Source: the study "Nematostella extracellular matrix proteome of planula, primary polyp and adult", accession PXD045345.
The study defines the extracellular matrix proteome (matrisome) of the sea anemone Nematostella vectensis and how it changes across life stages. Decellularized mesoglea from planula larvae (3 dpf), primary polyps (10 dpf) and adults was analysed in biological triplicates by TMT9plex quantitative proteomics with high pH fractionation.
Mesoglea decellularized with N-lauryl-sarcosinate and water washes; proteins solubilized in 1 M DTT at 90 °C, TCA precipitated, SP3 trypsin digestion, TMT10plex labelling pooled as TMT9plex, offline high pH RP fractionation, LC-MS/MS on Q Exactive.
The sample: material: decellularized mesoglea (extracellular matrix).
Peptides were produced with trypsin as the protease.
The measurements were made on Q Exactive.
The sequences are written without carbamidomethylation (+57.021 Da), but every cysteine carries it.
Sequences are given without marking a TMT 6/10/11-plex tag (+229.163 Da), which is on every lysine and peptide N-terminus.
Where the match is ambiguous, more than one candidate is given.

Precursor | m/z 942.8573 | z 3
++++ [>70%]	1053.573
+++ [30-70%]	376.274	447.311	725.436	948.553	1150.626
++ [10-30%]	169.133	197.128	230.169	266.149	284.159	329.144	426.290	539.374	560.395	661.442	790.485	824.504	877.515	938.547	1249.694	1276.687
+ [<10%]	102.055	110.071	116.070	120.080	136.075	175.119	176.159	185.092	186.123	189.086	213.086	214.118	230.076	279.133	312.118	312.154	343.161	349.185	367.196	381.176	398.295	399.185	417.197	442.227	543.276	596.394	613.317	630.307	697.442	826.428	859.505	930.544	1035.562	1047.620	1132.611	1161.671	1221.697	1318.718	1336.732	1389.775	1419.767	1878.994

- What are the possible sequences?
  PVIGEVNDPVSTIDNVASETLAK
Chance of being right: 99%

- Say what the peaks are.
  - E immonium, 102.055
- internal PV-CO, 169.133
- internal DP-CO, 185.092
- internal VN-CO, 186.123
- internal ST, 189.086
- internal PV, 197.128
- internal DP, 213.086
- internal VN, 214.118
- internal ND, 230.076
- whole tag, 230.169
- internal PVS-H2O, 266.149
- internal PVS, 284.159
- internal DPV, 312.154
- internal VND, 329.144
- internal EVN, 343.161
- y1, 376.274
- a2, 398.295
- internal DPVS, 399.185
- internal STID, 417.197
- b2, 426.290
- internal IDNV, 442.227
- y2, 447.311
- b3, 539.374
- y3, 560.395
- b4, 596.394
- internal PVSTID, 613.317
- y4, 661.442
- a5, 697.442
- b5, 725.436
- y5, 790.485
- b6, 824.504
- y6-H2O, 859.505
- y6, 877.515
- y7-H2O, 930.544
- b7, 938.547
- y7, 948.553
- b8-H2O, 1035.562
- y8, 1047.620
- b8, 1053.573
- b9-H2O, 1132.611
- b9, 1150.626
- y9, 1161.671
- a10, 1221.697
- b10, 1249.694
- y10, 1276.687
- b11-H2O, 1318.718
- b11, 1336.732
- y11, 1389.775
- b12-H2O, 1419.767
- b16, 1878.994

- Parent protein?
  Perilipin (NEMVEDRAFT_v1g237612, A7SZB9), residues 92 to 114.